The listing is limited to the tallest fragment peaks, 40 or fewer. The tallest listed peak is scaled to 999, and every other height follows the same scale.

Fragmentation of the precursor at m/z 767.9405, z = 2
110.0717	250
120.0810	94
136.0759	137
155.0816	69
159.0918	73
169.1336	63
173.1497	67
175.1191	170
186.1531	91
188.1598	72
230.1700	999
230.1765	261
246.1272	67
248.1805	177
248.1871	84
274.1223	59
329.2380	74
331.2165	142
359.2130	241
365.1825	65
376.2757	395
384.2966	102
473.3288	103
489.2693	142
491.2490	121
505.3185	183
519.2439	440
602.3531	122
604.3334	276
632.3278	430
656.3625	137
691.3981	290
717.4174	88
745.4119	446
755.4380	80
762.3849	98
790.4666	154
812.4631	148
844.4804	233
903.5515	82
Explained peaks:
159.0918: immonium W
230.1700: whole tag
246.1272: C(cam)I-CO internal
274.1223: C(cam)I internal
331.2165: a1
359.2130: b1
376.2757: y1
491.2490: a2
505.3185: y2
519.2439: b2
604.3334: a3
632.3278: b3
691.3981: y3
717.4174: a4
745.4119: b4
790.4666: y4
844.4804: b5
903.5515: y5
Candidate sequences:
1. (tmt)-EC(cam)IIVWEK(tmt) (prob. 99%)
Mods: a TMT 6/10/11-plex tag on the N-terminus, carbamidomethylation on C2 and a TMT 6/10/11-plex tag on K8 | Formula: C65[13C]8H117N13[15N]2O18S | Precursor mass error: +2.2 ppm | Matched intensity: 64% | Bond coverage: 7 of 7 | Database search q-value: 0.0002 | Protein's organism: Homo sapiens | Precursor neutral mass: 1533.866 Da

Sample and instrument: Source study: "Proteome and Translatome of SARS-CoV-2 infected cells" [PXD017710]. Sampled organism(s): Homo sapiens. Conditions of this sample: run type: fraction series; material: cells; fraction: 5. Protease for the digest: trypsin. Acquisition details: instrument Q Exactive HF, fragmentation HCD.